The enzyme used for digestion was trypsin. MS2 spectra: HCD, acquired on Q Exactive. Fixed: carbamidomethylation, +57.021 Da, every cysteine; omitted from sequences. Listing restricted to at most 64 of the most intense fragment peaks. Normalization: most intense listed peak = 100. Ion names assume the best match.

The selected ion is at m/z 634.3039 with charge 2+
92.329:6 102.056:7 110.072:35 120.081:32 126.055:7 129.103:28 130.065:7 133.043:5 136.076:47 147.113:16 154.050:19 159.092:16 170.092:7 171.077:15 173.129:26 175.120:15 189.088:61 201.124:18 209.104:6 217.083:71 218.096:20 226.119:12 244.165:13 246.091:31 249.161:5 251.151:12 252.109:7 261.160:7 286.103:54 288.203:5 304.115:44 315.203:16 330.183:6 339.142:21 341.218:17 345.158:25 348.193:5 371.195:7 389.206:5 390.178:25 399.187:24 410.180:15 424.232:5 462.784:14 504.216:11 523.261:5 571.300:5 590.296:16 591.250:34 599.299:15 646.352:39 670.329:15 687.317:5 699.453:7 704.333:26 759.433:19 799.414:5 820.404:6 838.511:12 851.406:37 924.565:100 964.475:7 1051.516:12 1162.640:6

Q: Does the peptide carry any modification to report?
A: None to report.

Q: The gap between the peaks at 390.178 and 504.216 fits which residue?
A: A difference of 114.038 is observed; it matches asparagine (N), residue mass 114.043.

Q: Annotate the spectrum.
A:
- 102.056: immonium E
- 110.072: immonium H
- 120.081: immonium F
- 136.076: immonium Y
- 173.129: int SL-CO
- 189.088: a2+
- 201.124: int SL
- 209.104: int HA
- 217.083: b2+
- 252.109: int NH
- 261.160: int LF
- 286.103: b3-H2O+
- 304.115: b3+
- 330.183: int SLF-H2O
- 339.142: int SNH
- 348.193: int SLF
- 390.178: y3+
- 399.187: b4-H2O+
- 410.180: int SNHA
- 504.216: y4+
- 591.250: y5+
- 687.317: y6-NH3+
- 704.333: y6+
- 851.406: y7+
- 964.475: y8+
- 1051.516: y9+

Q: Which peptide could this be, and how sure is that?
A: SESLFISNHAY
Estimated probability: 0.99
Also possible: none in contention

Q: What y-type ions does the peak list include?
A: y3, y4, y5, y6, y7, y8 and y9.

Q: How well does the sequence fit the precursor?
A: Calculation gives m/z 634.3013, hence an error of +4.1 ppm.

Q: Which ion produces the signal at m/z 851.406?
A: The signal at m/z 851.406 corresponds to y7+, namely the last 7 residues (FISNHAY), charge 1+.

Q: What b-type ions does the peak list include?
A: b2 and b3.